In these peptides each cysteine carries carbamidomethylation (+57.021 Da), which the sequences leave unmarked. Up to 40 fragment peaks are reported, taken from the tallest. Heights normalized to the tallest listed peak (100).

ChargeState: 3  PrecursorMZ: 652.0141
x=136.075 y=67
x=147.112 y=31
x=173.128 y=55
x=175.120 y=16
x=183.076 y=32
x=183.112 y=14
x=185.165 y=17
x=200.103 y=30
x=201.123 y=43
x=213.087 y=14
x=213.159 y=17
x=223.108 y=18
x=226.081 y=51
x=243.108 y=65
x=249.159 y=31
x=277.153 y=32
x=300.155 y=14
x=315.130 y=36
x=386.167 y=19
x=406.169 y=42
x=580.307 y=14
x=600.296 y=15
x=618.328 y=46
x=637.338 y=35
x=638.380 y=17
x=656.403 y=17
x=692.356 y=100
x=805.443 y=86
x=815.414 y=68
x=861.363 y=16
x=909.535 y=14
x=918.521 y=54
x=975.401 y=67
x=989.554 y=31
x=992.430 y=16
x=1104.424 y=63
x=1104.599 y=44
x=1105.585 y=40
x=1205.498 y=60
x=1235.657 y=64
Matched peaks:
- immonium Y, 136.075
- y1, 147.112
- b2-NH3, 226.081
- b2, 243.108
- b3, 406.169
- b5, 618.328
- y5, 638.380
- y8, 909.535
- y11, 1235.657
Likeliest peptide: NQYIVTPDNGTLSYIKK (90%)
Modified residues: none
Monoisotopic mass: 1953.0207 Da
Mass error: -0.1 ppm
Explained intensity: 26%
Cleavages seen: 7 of 16
Neutral mass: 1953.020 Da

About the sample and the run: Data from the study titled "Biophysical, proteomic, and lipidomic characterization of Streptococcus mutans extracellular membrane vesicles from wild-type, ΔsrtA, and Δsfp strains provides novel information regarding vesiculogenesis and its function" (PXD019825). The biological source of the sample is Streptococcus mutans serotype C. Sample conditions: material: cytoplasmic membrane; medium: Terleckyj defined medium; genotype: srtA deletion. Proteolytic enzyme: trypsin. Spectra were acquired on Q Exactive HF.